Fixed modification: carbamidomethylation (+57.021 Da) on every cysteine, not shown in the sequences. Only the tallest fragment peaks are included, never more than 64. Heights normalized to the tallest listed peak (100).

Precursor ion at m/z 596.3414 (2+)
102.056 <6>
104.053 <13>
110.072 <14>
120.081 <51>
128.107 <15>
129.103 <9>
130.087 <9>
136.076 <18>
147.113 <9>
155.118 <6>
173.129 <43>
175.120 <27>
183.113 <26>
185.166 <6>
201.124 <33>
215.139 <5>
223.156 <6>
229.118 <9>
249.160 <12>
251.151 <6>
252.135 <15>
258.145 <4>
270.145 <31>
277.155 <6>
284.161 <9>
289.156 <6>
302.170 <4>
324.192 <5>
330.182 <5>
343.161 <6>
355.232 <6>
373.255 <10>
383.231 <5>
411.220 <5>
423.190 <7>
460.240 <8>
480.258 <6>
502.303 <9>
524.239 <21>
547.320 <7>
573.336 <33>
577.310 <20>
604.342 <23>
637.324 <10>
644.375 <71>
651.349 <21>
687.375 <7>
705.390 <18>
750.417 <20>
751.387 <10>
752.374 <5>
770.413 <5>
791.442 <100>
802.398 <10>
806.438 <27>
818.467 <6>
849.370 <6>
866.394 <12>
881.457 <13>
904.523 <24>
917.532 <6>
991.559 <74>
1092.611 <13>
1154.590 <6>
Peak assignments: y7 791.442 | y9 991.559 | y6 644.375 | Imm-F 120.081 | a2 173.129 | y5 573.336 | b2 201.124 | b3-H2O 270.145 | y1 175.120 | b2-H2O 183.113 | y8 904.523 | y10 1092.611 | y3 373.255 | int(TSL-H2O) 284.161 | int(EV) 229.118 | y4 502.303 | Imm-E 102.056 | b4-H2O 383.231 | int(TSL) 302.170
Best hit: VTSLFAAEVVR (prob. 99%)
PTMs: none
Elemental formula: C54H90N14O16
Theoretical neutral mass: 1190.6659 Da
Precursor mass error: +1.9 ppm
Explained intensity: 56%
Backbone bonds with an ion: 9 of 10
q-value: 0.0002
Protein: Protein kinase, putative (Tb10.70.4100, Q38BR3)
Taxon: Trypanosoma brucei
Observed mass: 1190.668 Da
Order taken from the database: none

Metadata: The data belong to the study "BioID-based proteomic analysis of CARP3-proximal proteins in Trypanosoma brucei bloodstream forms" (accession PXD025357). The sample analysed here came from Trypanosoma brucei. Sample details: material: cells; time: bloodstream form. Proteolysis was carried out with trypsin. The mass spectrometer was Q Exactive. Processing: isotope clusters collapsed and converted to charge 1; other peaks left as measured.